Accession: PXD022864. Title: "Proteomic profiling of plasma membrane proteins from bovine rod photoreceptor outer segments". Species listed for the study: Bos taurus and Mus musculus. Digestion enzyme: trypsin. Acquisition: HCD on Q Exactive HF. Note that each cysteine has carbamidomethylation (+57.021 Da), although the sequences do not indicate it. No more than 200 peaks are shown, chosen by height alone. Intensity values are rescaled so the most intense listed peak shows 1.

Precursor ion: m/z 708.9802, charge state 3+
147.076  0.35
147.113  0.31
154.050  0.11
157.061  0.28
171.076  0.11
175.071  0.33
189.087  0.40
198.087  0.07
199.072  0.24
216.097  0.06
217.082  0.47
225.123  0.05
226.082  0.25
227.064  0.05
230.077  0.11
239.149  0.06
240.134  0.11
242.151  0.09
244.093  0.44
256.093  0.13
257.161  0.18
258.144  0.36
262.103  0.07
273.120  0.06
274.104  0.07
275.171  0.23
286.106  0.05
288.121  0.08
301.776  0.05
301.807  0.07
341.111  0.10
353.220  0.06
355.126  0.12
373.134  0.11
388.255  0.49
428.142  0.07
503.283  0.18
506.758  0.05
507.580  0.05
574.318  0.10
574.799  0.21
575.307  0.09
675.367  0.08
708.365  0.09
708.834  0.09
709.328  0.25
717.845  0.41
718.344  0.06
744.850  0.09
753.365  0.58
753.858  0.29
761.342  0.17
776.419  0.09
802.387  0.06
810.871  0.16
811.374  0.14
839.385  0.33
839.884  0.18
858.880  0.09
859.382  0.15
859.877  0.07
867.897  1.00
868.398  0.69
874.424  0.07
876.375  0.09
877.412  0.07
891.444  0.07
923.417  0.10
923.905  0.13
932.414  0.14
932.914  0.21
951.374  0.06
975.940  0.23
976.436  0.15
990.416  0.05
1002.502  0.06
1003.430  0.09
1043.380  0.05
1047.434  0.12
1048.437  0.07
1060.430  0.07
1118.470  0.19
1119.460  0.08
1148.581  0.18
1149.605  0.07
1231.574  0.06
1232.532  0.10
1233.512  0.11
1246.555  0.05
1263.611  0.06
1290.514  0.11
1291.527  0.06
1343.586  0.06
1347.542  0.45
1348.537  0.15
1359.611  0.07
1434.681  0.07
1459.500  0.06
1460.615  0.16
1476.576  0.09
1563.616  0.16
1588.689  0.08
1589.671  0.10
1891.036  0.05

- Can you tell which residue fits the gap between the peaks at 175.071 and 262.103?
  Observed difference: 87.032. Matching residue: serine (S). Residue mass: 87.032.

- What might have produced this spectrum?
  SSSEGGDAGNDTRN(+0.98)TTADLQK - 98%

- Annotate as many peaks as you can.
  147.076 -> a2, 147.113 -> y1, 157.061 -> b2-H2O, 175.071 -> b2, 189.087 -> internal-SE-CO, 199.072 -> internal-SE-H2O, 217.082 -> internal-SE, 230.077 -> internal-ND, 242.151 -> internal-LQ, 244.093 -> b3-H2O, 256.093 -> internal-SEG-H2O, 257.161 -> y2-H2O, 258.144 -> y2-NH3, 262.103 -> b3, 274.104 -> internal-SEG, 275.171 -> y2, 288.121 -> internal-TAD, 373.134 -> b4-H2O, 388.255 -> y3, 503.283 -> y4, 574.318 -> y5, 574.799 -> y10^2, 675.367 -> y6, 717.845 -> y13^2, 718.344 -> y13^2 13C, 744.850 -> y14-NH3^2, 753.365 -> y14^2, 776.419 -> y7, 810.871 -> y15^2, 811.374 -> y15^2 13C, 839.385 -> y16^2, 839.884 -> y16^2 13C, 858.880 -> y17-H2O^2, 859.382 -> y17-NH3^2, 859.877 -> y17-NH3^2 13C, 867.897 -> y17^2, 868.398 -> y17^2 13C, 874.424 -> y8-NH3, 891.444 -> y8, 923.417 -> y18-H2O^2, 923.905 -> y18-NH3^2, 932.414 -> y18^2, 932.914 -> y18^2 13C, 975.940 -> y19^2, 976.436 -> y19^2 13C, 1148.581 -> y10, 1263.611 -> y11, 1434.681 -> y13